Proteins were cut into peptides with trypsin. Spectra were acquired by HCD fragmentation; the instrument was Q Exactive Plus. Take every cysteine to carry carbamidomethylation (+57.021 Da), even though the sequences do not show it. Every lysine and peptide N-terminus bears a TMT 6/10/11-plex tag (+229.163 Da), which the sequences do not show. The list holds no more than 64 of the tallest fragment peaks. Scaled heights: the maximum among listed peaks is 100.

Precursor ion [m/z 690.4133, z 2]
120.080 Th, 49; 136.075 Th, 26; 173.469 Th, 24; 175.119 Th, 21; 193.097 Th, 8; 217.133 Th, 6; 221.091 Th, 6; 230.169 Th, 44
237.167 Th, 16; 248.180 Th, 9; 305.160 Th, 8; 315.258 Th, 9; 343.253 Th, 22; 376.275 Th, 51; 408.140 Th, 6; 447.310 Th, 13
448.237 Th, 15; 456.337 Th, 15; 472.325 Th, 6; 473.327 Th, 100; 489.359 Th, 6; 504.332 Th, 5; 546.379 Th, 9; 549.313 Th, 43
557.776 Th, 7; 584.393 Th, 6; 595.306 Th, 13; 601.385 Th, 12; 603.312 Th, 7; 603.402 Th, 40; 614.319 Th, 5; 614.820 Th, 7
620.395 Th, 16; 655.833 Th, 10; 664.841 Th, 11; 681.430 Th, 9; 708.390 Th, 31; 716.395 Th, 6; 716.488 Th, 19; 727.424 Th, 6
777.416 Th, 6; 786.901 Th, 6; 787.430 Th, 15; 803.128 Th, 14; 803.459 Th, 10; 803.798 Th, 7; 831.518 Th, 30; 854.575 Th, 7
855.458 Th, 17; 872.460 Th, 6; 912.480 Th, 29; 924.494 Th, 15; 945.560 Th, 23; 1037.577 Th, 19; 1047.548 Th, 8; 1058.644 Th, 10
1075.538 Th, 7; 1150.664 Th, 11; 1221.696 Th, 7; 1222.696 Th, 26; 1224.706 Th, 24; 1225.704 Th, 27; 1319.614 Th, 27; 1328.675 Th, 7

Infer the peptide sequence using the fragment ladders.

In neutral form, the 2+ precursor at m/z 690.4133 has a mass of 1378.812 Da.

With water plus a proton (19.018) as the starting point, the y ladder from the C-terminus reads:
y1 175.119: +156.101 = R
y? 549.313: +374.194 = an open gap
y? 777.416: +228.103 = a gap (could be D + L/I, or E + V, or M + P, or N + N, in either order)
y? 924.494: +147.078 = F
y? 1037.577: +113.083 = L/I
Delta (MH+ - last y): 342.24 = L/I with the terminal +229.16

From a start of one proton (1.007), the b ions read from the N-terminal end:
b1 343.253: +342.246 = L/I with the terminal +229.16
b2 456.337: +113.084 = L/I
b3 603.402: +147.065 = F
b4 716.488: +113.086 = L/I
b5 831.518: +115.030 = D
b6 945.560: +114.042 = N
b7 1058.644: +113.084 = L/I
MH+ minus water minus the last b ion: 303.16 = a gap (could be F + R, in either order)

Joining the ladders at b 1058.644 and y 175.119: 147.06 = F

The match is LLFIDNIFR (calculated mass 1378.818 Da). The ladders do not distinguish L from I.

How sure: very high
Peak annotations: 175.119 = y1, 549.313 = y4, 777.416 = y6, 924.494 = y7, 1037.577 = y8, 343.253 = b1, 456.337 = b2, 603.402 = b3, 716.488 = b4, 831.518 = b5, 945.560 = b6, 1058.644 = b7, 305.160 = y2-17, 315.258 = a1, 120.080 = imm F, 230.169 = tag ion